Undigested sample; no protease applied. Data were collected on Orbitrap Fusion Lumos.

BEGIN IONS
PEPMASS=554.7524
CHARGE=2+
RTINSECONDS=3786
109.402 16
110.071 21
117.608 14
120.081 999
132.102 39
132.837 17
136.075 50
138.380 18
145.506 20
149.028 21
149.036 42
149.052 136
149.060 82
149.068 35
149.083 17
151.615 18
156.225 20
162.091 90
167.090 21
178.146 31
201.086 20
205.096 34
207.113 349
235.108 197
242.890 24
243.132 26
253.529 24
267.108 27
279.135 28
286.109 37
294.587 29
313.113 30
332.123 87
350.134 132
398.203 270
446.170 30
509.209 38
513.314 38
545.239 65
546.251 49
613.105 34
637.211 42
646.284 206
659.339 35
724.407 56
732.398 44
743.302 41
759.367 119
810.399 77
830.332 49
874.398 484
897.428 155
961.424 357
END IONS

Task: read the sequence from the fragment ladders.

The 2+ precursor ion, m/z 554.7524, has neutral mass 1107.490 Da.

Start at 19.018 (water plus a proton) and follow the y series from the C-terminus:
y1 132.102: +113.084 = L/I
y3 398.203: +266.101 = a gap, perhaps E + H
y4 545.239: +147.036 = M(+15.99)
y5 646.284: +101.045 = T
y6 759.367: +113.083 = L/I
y7 874.398: +115.031 = D
y8 961.424: +87.026 = S
MH+ exceeds the last y ion by 147.07, corresponding to F

b ions read from the N-terminal end; the starting point is a proton (1.007):
b2 235.108: +234.101 = a gap, perhaps A + Y, or F + S, or H + P
b3 350.134: +115.026 = D

Putting the steps together: FSDLTM(ox)[266.101]L. This is not a full sequence. Read L as L or I.

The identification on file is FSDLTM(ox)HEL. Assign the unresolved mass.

HE weighs 266.102, for the gap of 266.101.
Its calculated mass is 1107.491 Da, and the precursor gives 1107.490.

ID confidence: near certain
Ions assigned:
immonium F 120.08
y7 874.40
y8 961.42
a2 207.11
y3 398.20
y5 646.28
b2 235.11
y8-CH4SO 897.43
b3 350.13
y6 759.37
b3-H2O 332.12
y7-CH4SO 810.40
y4 545.24
b5-H2O 546.25
y1 132.10
internal-HE 267.11
y2-H2O 243.13
immonium H 110.07